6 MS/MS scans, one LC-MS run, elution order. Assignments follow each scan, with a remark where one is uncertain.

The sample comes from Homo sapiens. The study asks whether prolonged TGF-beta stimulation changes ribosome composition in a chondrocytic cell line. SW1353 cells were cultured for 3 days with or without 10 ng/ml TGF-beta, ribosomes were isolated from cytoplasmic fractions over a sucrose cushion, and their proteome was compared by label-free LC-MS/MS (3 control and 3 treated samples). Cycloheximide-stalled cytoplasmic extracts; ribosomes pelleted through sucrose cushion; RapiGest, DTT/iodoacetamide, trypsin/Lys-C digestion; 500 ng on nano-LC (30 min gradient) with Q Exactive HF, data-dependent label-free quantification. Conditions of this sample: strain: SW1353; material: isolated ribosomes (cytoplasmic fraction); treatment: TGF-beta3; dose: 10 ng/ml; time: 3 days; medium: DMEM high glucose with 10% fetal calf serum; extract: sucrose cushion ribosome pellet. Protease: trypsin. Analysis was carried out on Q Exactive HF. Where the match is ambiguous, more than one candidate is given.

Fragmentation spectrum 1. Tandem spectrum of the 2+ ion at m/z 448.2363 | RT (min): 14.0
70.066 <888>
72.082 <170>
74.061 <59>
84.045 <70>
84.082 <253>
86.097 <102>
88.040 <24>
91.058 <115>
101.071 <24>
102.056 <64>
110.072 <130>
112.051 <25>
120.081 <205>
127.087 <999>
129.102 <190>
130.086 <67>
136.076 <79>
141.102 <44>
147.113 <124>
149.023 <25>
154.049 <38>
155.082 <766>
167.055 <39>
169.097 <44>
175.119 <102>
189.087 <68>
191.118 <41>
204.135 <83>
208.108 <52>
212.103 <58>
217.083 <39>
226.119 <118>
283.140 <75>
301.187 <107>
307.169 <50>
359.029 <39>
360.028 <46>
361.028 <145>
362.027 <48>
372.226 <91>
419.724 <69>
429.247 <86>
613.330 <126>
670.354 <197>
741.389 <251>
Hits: {"GPAGPSGPAGK": "98%"}
Intensity explained: 71%; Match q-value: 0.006; Stretches of unproven order: P5-S6, P8-A9
Fragment annotation:
147.113 y1
204.135 y2
372.226 y4
429.247 y5
613.330 y7
307.169 y7^2+
670.354 y8
741.389 y9
419.724 y10^2+
155.082 b2
226.119 b3
283.140 b4
129.102 y1-H2O
130.086 y1-NH3
208.108 b3-H2O
127.087 a2
141.102 int PA-CO
169.097 int PA
70.066 P immonium
84.082 K-NH3 immonium

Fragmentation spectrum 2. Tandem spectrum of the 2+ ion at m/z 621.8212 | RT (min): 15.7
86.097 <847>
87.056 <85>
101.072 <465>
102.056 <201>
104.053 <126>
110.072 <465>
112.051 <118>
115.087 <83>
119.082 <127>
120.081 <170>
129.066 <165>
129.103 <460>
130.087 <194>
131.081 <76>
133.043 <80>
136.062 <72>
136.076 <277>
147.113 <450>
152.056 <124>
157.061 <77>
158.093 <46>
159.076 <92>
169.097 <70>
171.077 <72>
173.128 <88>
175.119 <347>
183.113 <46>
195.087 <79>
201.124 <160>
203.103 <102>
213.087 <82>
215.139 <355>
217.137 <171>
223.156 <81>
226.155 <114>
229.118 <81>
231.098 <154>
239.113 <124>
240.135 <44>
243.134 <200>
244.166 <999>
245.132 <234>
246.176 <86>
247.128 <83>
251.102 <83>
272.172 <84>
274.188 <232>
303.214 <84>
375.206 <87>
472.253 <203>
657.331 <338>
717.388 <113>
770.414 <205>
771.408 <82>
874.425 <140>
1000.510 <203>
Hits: {"LETELGQPAER": "80%"}
Fragment annotation:
175.119 y1
472.253 y4
657.331 y6
770.414 y7
1000.510 y9
243.134 b2
158.093 y1-NH3
215.139 a2
86.097 L/I immonium
101.072 Q immonium
102.056 E immonium

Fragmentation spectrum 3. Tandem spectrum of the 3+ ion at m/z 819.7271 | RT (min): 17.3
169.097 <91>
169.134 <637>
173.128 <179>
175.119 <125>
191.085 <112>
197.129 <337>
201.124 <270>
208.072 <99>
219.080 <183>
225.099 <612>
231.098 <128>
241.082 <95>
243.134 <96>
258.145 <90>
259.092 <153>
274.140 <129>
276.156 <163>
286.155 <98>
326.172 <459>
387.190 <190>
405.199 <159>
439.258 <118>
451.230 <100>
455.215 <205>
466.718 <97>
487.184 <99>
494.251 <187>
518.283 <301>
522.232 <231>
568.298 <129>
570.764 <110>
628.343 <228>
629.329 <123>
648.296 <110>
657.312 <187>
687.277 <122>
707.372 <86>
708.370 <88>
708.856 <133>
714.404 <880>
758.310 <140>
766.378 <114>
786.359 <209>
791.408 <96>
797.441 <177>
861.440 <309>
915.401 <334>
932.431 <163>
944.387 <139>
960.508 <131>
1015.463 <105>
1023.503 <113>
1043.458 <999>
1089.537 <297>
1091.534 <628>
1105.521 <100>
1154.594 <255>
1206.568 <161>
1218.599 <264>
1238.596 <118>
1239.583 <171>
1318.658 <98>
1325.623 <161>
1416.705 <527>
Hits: {"VWAHYEEQPVEEVM(+15.99)PVLEEK": "99%"}
Intensity explained: 47%; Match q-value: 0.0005; Stretches of unproven order: V1-W2, A3-H4, P15-V16, E19-K20
Fragment annotation:
276.156 y2
405.199 y3
518.283 y4
714.404 y6
861.440 y7
960.508 y8
1218.599 y10
286.155 b2
494.251 b4
657.312 b5
786.359 b6
915.401 b7
1043.458 b8
522.232 b8^2+
570.764 b9^2+
1239.583 b10
258.145 y2-H2O
387.190 y3-H2O
797.441 y7-CH4SO
1154.594 y10-CH4SO
1015.463 a8
326.172 int PVE
439.258 int PVLE
455.215 int PVEE
568.298 int PVLEE

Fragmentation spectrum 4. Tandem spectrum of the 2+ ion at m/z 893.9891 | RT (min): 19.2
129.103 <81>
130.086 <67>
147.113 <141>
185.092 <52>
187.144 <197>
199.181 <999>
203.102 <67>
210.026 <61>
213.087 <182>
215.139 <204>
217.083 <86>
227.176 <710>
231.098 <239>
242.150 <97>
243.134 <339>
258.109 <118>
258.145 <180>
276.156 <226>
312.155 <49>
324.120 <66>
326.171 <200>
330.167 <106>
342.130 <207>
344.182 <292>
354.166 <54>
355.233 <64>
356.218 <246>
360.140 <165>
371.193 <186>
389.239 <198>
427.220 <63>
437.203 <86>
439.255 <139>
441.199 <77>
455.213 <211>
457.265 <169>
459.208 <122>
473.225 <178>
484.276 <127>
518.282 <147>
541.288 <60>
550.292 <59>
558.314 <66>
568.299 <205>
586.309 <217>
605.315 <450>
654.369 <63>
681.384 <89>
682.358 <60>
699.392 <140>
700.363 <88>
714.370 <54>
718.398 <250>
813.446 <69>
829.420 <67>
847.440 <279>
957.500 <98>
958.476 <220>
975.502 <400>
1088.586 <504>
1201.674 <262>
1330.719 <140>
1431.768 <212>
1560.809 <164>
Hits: {"LLETELLQEISEIEK": "99%"}
Intensity explained: 87%; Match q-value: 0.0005; Stretches of unproven order: none
Fragment annotation:
147.113 y1
276.156 y2
389.239 y3
518.282 y4
605.315 y5
718.398 y6
847.440 y7
975.502 y8
1088.586 y9
1201.674 y10
1330.719 y11
1431.768 y12
1560.809 y13
227.176 b2
356.218 b3
457.265 b4
586.309 b5
699.392 b6
129.103 y1-H2O
130.086 y1-NH3
258.145 y2-H2O
958.476 y8-NH3
439.255 b4-H2O
568.299 b5-H2O
681.384 b6-H2O
199.181 a2
558.314 a5
203.102 int ET-CO
213.087 int ET-H2O
215.139 int LE-CO
217.083 int SE
231.098 int ET
242.150 int LQ
243.134 int LE
258.109 int QE
312.155 int EIS-H2O
326.171 int LET-H2O
330.167 int EIS
342.130 int ETE-H2O
344.182 int LET
355.233 int LLQ
360.140 int ETE
371.193 int LQE
459.208 int EISE
473.225 int LETE
484.276 int ELLQ

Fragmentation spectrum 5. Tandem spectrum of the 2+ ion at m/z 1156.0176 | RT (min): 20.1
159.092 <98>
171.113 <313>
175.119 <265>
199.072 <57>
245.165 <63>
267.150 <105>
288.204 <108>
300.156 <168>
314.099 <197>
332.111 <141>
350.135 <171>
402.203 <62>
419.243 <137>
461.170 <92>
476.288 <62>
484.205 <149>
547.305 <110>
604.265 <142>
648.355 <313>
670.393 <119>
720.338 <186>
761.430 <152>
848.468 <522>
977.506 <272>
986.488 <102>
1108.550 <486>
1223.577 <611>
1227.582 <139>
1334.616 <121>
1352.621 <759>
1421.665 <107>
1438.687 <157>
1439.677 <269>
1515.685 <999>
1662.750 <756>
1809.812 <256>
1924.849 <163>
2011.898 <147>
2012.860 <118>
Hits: {"GIESDFFYEDMESLTQMLR": "99%"}
Intensity explained: 80%; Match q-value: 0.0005; Stretches of unproven order: G1-I2
Fragment annotation:
175.119 y1
288.204 y2
419.243 y3
547.305 y4
648.355 y5
761.430 y6
848.468 y7
977.506 y8
1108.550 y9
1223.577 y10
1352.621 y11
1515.685 y12
1662.750 y13
1809.812 y14
1924.849 y15
2011.898 y16
171.113 b2
300.156 b3
1334.616 y11-H2O
484.205 b5-H2O
314.099 int ESD-H2O
332.111 int ESD
350.135 int SDF

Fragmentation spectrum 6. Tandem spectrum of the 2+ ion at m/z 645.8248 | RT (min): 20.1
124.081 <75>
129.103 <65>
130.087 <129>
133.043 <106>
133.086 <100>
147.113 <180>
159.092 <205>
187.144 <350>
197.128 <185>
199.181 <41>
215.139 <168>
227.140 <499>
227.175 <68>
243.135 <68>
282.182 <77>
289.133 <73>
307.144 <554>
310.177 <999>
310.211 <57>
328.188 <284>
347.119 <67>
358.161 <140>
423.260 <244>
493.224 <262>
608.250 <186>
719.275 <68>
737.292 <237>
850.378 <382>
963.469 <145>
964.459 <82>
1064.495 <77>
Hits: {"(+42.01)-ALTLLEDWC(+57.02)K": "99%"}
Intensity explained: 92%; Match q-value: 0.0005; Stretches of unproven order: A1-L2
Fragment annotation:
147.113 y1
307.144 y2
493.224 y3
608.250 y4
737.292 y5
850.378 y6
963.469 y7
227.140 b2
328.188 b3
129.103 y1-H2O
130.087 y1-NH3
289.133 y2-H2O
719.275 y5-H2O
310.177 b3-H2O
423.260 b4-H2O
187.144 int LT-CO
197.128 int LT-H2O
199.181 int LL-CO
215.139 int LT
227.175 int LL
243.135 int LE
347.119 int WC(+57.02)
358.161 int LED
133.043 C(cam) immonium
159.092 W immonium